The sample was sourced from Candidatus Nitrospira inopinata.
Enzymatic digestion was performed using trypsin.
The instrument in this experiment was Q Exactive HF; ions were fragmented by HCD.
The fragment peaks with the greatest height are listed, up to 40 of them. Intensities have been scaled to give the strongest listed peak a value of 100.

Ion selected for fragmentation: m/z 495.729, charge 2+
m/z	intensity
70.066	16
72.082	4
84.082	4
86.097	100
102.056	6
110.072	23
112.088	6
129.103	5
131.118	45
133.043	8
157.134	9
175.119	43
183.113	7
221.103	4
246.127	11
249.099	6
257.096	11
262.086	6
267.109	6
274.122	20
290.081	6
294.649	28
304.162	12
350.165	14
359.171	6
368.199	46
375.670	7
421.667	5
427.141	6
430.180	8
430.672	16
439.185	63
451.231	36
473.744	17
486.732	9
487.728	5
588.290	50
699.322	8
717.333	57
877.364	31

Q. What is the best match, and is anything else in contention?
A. LC[+57.0215]EHFER
P(correct): 99%

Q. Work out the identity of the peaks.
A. y1 175.119, y2 304.162, y3 451.231, y4 588.290, y4^2 294.649, y5 717.333, y5^2 359.171, y6 877.364, y6^2 439.185, b2 274.122, y5-H2O 699.322, y5-H2O^2 350.165, y6-H2O^2 430.180, y6-NH3^2 430.672, a2 246.127, internal-EH-H2O 249.099, internal-C[+57.0215]E-CO 262.086, internal-EH 267.109, internal-C[+57.0215]E 290.081, internal-C[+57.0215]EH 427.141, imm L/I 86.097, imm E 102.056, imm H 110.072, imm R-NH3 112.088, imm C(cam) 133.043

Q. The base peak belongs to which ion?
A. The peak at m/z 86.097 comes from imm L/I, that is, the immonium ion of leucine or isoleucine.

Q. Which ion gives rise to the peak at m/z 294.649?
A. The identity of the m/z 294.649 peak is y4^2: the last 4 residues (HFER), charge 2+.